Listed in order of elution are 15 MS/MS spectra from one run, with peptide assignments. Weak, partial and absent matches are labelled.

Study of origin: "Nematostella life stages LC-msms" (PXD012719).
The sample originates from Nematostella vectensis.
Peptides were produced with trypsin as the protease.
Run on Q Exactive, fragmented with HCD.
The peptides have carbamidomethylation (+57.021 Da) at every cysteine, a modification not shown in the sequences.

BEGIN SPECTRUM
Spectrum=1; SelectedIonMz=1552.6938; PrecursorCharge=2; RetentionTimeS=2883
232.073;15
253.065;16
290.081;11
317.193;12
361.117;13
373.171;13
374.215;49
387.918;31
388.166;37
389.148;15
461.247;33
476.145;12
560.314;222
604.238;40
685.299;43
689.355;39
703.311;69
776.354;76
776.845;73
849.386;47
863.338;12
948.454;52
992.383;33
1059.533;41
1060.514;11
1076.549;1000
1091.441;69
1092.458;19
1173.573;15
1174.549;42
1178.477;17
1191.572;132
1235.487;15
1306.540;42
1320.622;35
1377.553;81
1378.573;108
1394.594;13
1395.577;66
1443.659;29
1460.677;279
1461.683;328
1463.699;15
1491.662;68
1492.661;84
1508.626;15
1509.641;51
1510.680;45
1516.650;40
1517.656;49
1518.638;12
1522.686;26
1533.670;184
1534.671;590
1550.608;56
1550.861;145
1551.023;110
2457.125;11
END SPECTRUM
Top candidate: unknown

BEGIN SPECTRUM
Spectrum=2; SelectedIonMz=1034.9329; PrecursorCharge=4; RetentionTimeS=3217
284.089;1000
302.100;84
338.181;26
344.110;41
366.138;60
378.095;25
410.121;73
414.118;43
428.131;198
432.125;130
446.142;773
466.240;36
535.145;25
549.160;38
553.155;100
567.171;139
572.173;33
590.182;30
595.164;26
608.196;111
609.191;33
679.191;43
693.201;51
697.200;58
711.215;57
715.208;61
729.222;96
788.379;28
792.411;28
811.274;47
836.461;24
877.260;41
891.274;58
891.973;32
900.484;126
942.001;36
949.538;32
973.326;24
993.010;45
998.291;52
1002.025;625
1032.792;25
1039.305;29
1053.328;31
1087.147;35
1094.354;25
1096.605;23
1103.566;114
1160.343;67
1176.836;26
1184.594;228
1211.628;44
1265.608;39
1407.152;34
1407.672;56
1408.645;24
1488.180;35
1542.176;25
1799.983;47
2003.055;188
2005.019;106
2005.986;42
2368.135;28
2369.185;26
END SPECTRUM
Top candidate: no confident match

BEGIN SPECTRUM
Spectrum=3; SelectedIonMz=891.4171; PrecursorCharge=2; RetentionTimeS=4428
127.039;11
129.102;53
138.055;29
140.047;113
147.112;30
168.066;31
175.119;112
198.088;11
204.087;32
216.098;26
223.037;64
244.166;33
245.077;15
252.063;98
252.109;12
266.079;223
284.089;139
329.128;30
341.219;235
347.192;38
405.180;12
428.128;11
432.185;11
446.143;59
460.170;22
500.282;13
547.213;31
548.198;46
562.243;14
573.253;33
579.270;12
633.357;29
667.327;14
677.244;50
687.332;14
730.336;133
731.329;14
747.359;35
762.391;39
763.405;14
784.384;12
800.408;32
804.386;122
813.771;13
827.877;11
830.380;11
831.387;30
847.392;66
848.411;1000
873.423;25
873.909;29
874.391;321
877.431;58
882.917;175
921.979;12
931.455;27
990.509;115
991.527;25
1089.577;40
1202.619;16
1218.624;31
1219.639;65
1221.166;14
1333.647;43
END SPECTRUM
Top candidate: none found

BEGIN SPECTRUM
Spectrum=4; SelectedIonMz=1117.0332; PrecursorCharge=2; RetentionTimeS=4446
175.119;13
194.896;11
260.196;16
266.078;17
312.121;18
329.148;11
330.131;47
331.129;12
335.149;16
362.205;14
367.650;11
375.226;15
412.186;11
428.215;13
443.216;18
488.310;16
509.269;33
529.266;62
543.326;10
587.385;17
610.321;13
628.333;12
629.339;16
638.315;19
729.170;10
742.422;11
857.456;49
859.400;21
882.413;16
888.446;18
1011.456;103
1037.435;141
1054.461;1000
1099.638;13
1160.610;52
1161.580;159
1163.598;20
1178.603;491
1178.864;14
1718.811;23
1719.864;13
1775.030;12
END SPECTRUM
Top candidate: none found

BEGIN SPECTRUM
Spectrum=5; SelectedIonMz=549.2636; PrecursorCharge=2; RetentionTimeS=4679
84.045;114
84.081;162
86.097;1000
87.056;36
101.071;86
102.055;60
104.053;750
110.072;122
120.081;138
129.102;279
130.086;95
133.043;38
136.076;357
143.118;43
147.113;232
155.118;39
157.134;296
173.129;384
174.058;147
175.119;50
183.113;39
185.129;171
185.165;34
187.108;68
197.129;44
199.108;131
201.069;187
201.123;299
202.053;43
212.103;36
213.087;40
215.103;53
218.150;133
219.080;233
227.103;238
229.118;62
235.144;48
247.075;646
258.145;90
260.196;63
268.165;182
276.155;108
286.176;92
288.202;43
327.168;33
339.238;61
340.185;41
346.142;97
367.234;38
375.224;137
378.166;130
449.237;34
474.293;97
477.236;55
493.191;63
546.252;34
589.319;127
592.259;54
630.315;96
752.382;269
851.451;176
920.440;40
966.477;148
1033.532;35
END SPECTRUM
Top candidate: unknown

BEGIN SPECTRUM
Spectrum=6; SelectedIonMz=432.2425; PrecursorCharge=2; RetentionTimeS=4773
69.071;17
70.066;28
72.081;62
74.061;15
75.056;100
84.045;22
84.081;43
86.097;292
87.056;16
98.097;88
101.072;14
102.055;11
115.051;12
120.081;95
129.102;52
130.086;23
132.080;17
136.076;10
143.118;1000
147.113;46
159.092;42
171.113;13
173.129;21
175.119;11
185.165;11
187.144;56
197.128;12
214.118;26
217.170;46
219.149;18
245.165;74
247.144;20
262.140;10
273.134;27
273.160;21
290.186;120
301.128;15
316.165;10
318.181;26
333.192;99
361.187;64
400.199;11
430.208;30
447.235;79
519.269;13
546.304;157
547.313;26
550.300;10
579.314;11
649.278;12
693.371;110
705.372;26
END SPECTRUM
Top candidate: not identified

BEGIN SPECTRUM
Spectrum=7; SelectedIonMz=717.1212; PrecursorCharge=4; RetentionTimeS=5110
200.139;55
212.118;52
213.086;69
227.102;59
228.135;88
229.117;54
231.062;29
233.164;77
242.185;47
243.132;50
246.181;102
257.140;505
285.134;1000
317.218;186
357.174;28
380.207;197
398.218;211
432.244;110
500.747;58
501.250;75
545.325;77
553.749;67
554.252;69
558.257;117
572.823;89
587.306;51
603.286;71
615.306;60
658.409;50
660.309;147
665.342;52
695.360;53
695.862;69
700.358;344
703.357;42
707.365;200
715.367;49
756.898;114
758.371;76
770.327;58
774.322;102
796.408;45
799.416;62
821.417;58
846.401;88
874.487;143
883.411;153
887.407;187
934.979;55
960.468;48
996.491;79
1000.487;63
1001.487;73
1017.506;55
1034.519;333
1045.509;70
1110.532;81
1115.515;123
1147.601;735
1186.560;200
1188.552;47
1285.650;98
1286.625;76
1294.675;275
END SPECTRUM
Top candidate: no reliable match

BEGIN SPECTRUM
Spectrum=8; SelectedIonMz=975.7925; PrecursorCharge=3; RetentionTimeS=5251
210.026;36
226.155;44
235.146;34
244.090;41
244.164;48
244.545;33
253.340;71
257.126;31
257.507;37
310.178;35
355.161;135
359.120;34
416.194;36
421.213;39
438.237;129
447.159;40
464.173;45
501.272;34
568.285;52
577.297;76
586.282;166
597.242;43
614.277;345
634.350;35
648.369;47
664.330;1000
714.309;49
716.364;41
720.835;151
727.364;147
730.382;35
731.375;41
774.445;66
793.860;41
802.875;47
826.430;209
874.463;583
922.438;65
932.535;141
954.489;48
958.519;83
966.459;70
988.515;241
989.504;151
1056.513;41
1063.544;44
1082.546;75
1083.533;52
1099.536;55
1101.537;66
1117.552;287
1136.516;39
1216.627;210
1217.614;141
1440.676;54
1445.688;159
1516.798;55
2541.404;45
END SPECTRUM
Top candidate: not identified

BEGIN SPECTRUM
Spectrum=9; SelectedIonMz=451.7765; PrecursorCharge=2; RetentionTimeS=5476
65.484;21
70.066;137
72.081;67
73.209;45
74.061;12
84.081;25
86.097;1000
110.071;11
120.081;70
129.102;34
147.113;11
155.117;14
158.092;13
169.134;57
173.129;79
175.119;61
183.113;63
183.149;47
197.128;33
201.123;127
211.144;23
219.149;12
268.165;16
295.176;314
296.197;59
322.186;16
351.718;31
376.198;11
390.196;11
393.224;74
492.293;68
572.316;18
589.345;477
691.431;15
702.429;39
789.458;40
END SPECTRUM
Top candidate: none found

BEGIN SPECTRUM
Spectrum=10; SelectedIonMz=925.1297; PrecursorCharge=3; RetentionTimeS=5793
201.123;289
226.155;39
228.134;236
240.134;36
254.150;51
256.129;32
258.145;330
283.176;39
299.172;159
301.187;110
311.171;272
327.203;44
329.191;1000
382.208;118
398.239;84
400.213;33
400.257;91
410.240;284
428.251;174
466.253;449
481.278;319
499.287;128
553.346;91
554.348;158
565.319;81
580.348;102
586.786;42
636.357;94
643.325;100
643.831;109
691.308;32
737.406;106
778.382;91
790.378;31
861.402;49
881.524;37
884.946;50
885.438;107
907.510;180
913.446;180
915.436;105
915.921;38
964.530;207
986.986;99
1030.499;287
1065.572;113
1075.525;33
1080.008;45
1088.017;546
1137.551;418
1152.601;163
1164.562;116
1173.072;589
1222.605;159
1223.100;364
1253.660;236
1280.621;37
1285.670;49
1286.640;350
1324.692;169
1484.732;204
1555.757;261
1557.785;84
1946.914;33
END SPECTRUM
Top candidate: not identified

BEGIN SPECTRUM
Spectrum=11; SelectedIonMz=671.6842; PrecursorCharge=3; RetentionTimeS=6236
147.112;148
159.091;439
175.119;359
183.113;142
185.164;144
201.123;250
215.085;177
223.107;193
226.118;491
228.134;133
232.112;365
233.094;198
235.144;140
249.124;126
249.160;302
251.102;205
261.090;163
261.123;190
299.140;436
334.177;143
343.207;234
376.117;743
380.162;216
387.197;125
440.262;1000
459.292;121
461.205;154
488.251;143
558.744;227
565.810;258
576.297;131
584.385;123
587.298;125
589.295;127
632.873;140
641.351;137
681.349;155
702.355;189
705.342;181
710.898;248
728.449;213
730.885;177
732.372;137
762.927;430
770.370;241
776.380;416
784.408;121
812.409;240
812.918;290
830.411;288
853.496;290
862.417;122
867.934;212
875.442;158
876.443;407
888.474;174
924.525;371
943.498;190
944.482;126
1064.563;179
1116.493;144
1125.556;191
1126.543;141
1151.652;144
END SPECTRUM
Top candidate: MEDIPYLNLAGPDLKPAR
Certainty: near certain
What each peak is: 175.12 -> y1, 226.12 -> int(AGP), 233.09 -> a2, 261.09 -> b2, 343.21 -> y3, 376.12 -> b3, 488.25 -> int(PYLN), 584.39 -> y5, 632.87 -> y12++, 762.93 -> y14++, 853.50 -> y8, 875.44 -> b16-H2O++, 924.53 -> y9, 1151.65 -> y11

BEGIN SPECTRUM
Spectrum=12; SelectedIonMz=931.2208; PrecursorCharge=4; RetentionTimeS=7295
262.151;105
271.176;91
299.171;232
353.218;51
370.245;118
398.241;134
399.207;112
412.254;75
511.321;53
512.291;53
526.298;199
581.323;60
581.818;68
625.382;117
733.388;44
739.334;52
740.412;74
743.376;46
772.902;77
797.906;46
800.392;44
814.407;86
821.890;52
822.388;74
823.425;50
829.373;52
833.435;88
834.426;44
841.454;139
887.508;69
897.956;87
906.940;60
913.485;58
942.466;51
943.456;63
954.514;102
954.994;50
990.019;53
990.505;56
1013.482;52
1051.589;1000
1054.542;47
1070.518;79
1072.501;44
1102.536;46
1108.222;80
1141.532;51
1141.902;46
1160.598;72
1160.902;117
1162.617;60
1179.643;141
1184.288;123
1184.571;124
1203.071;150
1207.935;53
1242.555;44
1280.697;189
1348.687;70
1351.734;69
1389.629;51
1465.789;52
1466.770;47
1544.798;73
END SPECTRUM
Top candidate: no confident match

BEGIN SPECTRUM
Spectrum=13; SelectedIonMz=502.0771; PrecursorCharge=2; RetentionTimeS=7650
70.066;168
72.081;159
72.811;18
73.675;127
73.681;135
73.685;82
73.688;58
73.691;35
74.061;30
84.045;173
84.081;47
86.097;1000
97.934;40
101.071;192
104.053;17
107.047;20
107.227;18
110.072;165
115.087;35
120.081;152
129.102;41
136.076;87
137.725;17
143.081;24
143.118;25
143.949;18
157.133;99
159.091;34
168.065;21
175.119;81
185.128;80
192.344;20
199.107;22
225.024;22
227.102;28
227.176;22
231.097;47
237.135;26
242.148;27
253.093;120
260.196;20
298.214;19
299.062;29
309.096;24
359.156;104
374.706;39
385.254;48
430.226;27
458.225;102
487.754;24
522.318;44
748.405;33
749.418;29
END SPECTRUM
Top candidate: unidentified

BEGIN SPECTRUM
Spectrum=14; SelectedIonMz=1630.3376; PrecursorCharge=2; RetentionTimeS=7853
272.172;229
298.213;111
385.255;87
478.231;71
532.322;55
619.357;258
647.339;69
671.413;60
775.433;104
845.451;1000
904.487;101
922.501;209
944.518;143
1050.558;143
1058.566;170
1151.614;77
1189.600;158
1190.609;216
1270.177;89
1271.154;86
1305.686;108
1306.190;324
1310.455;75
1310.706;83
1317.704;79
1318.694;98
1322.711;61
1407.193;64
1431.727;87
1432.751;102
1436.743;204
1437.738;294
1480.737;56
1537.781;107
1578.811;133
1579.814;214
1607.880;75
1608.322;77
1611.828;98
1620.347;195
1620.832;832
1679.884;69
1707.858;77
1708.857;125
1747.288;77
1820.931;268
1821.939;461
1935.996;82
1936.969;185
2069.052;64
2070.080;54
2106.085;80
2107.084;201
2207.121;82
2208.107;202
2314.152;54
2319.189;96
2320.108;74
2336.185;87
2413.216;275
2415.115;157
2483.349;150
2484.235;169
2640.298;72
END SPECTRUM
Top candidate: unassigned

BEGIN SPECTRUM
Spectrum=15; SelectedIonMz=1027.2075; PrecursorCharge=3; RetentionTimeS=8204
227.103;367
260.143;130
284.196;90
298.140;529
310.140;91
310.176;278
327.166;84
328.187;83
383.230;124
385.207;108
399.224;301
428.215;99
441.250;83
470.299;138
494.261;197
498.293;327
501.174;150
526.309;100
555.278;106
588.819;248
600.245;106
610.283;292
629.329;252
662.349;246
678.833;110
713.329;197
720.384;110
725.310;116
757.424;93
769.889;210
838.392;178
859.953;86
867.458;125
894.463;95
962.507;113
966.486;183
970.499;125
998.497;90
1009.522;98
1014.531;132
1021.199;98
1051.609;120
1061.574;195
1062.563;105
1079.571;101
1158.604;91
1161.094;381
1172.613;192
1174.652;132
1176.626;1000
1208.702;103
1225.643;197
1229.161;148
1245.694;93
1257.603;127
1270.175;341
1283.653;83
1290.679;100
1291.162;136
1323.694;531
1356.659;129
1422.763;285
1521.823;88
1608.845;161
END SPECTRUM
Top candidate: no reliable match